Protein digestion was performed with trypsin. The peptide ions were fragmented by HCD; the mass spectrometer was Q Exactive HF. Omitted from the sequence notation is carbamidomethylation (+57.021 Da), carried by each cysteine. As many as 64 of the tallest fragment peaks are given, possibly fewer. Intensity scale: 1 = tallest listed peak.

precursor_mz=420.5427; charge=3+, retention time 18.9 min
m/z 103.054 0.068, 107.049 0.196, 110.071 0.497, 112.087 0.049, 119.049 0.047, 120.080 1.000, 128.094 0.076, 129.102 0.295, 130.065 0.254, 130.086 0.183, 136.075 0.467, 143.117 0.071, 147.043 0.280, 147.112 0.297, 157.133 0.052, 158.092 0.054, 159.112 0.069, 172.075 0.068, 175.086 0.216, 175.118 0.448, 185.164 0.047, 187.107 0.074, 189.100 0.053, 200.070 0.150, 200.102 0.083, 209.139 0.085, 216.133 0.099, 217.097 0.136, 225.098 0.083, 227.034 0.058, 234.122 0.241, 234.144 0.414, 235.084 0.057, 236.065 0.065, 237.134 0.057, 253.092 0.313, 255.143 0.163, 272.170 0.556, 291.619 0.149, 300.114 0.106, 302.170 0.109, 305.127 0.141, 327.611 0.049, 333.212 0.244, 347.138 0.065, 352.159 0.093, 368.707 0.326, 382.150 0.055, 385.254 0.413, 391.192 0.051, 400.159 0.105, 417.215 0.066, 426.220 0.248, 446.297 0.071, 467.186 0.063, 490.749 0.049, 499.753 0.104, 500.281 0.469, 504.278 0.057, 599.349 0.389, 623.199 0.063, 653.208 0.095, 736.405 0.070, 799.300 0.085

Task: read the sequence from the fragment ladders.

The 3+ precursor ion, m/z 420.5427, has neutral mass 1258.606 Da.

From a start of water plus a proton (19.018), the y ions read from the C-terminal end:
y1 175.118: +156.100 = R
y2 272.170: +97.052 = P
y3 385.254: +113.084 = L/I
y4 500.281: +115.027 = D
y5 599.349: +99.068 = V
y6 736.405: +137.056 = H
Step from the last y ion to MH+: 523.21 = a gap that this step does not resolve

So far the sequence reads [523.21 Da]HVDLPR, with masses in place of the unread parts. Mass does not tell L from I, so L stands for either.

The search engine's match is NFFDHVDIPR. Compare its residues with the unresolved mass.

523.21 = NFFD (calculated 523.207)
Total: 1258.609 Da calculated, 1258.606 Da from the precursor.

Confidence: very high, 99%
Explained peaks:
- immonium H, 110.071
- immonium R-NH3, 112.087
- immonium F, 120.080
- y(1)-NH3, 158.092
- y(1), 175.118
- HV-CO internal, 209.139
- DH-CO internal, 225.098
- a(2), 234.122
- HV internal, 237.134
- DH internal, 253.092
- y(2)-NH3, 255.143
- y(2), 272.170
- DHV internal, 352.159
- y(6)²⁺, 368.707
- y(3), 385.254
- FDH internal, 400.159
- y(7)-H2O²⁺, 417.215
- y(7)²⁺, 426.220
- DHVD internal, 467.186
- y(8)-H2O²⁺, 490.749
- y(8)²⁺, 499.753
- y(4), 500.281
- y(5), 599.349
- y(6), 736.405